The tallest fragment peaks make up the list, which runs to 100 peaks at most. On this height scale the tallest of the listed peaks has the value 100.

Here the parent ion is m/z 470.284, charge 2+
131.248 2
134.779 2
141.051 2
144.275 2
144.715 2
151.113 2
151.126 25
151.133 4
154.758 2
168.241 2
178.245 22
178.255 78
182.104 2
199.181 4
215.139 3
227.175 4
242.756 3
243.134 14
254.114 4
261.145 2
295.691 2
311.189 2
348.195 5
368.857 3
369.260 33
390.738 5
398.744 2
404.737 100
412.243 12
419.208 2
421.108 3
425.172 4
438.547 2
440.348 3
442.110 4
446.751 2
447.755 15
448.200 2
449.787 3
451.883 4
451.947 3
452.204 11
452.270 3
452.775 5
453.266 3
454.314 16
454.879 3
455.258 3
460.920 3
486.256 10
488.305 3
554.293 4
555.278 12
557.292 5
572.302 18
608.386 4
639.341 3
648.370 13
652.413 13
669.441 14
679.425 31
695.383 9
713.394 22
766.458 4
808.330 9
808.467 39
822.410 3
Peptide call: LLRAPGAEL
Conf.: 0.99
Other possibilities: none in contention
PTMs: none
Molecular formula: C42H74N12O12
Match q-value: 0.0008
Organism: Homo sapiens
Neutral mass: 938.553 Da
Stretches of unproven order: P5-G6
Identified fragments:
m/z 404.737: b8++
m/z 808.467: b8
m/z 679.425: b7
m/z 713.394: y7
m/z 454.314: b4
m/z 243.134: y2-H2O
m/z 486.256: y5
m/z 695.383: y7-H2O
m/z 348.195: y7-H2O++
m/z 557.292: y6
m/z 227.175: b2
m/z 608.386: b6
m/z 199.181: a2
m/z 295.691: b6-H2O++
m/z 261.145: y2
Probable second peptide in the scan: RLVPSVNGV, charge 2, m/z 470.78; its peaks: b3 369.260, y6 572.302, b6 652.413, b7 766.458

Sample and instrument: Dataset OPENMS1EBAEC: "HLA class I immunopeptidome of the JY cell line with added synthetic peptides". The sample analysed here came from Homo sapiens. Experimental condition: strain: JY cell line. Note that the peptides were measured with no protease digestion. Fragmentation = CID.